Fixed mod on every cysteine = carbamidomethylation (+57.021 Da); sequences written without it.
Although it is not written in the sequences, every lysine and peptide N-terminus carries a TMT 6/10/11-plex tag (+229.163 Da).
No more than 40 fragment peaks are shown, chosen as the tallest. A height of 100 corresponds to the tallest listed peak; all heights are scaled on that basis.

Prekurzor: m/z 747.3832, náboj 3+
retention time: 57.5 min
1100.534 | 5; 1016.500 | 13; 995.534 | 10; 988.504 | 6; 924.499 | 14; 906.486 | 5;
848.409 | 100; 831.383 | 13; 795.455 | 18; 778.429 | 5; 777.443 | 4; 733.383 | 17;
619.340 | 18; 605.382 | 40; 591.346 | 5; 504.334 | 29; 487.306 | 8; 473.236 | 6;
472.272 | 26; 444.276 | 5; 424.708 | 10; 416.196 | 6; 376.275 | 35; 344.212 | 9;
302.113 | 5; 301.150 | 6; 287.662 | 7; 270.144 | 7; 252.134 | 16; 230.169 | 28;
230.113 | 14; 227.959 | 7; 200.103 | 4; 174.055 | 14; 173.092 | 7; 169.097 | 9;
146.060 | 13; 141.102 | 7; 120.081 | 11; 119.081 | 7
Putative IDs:
1. NQFNDPATQAEW(kyn)TQK, probability 0.90
Theoretical neutral mass: 2239.1275 Da
Mass error: +0.1 ppm
Matched intensity: 86%
Bond coverage: 12 of 14
Observed mass: 2239.128 Da
Stretches of unproven order: P6-A7, T8-Q9
Peak assignments: y1 at 376.275, y2 at 504.334, y3 at 605.382, y4 at 795.455, y5 at 924.499, y6 at 995.534, b1 at 344.212, b2 at 472.272, b3 at 619.340, b4 at 733.383, b5 at 848.409, b7 at 1016.500, y2-NH3 at 487.306, y4-H2O at 777.443, y4-NH3 at 778.429, y5-H2O at 906.486, b5-NH3 at 831.383, a2 at 444.276, a3 at 591.346, a7 at 988.504, internal PA-CO at 141.102, internal PA at 169.097, internal AT at 173.092, internal QA at 200.103, internal TQ at 230.113, internal PAT-H2O at 252.134, internal PAT at 270.144, internal ATQ at 301.150, imm F at 120.081, whole tag at 230.169

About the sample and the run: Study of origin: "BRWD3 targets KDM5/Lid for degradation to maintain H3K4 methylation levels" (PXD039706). The material is from Drosophila melanogaster. The sample: material: embryos; time: 18-24 h after egg laying; extract: anti-HA immunoprecipitation; mixed conditions: BRWD3-HA IP and Oregon-R control IP, 3 replicates each. Enzyme used for proteolysis: trypsin. Data were collected with HCD fragmentation on Orbitrap Fusion.